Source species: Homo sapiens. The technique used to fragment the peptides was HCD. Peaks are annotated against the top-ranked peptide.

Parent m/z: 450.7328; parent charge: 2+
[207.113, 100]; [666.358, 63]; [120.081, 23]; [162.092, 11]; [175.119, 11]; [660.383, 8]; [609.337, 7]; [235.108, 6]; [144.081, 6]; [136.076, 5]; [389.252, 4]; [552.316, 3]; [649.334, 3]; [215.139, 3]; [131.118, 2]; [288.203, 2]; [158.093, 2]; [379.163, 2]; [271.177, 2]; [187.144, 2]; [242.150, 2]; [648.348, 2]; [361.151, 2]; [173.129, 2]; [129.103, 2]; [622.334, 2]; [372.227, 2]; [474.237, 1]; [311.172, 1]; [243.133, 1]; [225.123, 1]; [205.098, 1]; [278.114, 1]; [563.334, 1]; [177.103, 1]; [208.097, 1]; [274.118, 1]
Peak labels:
175.119 y_1+
288.203 y_2+
389.252 y_3+
552.316 y_4+
609.337 y_5+
666.358 y_6+
235.108 b_2+
158.093 y_1-NH3+
271.177 y_2-NH3+
372.227 y_3-NH3+
648.348 y_6-H2O+
649.334 y_6-NH3+
274.118 b_3-H2O+
207.113 a_2+
177.103 internal FG-CO
187.144 internal TL-CO
205.098 internal FG
215.139 internal TL
278.114 internal GGY
379.163 internal GGYT
120.081 immonium F
136.076 immonium Y
Leading candidate: SFGGYTLR
Conf.: 0.99
Modifications: none
Mass error: +1.0 ppm
Matched intensity: 85%
Cleavages seen: 6 of 7
Taxon: Homo sapiens
Observed mass: 899.451 Da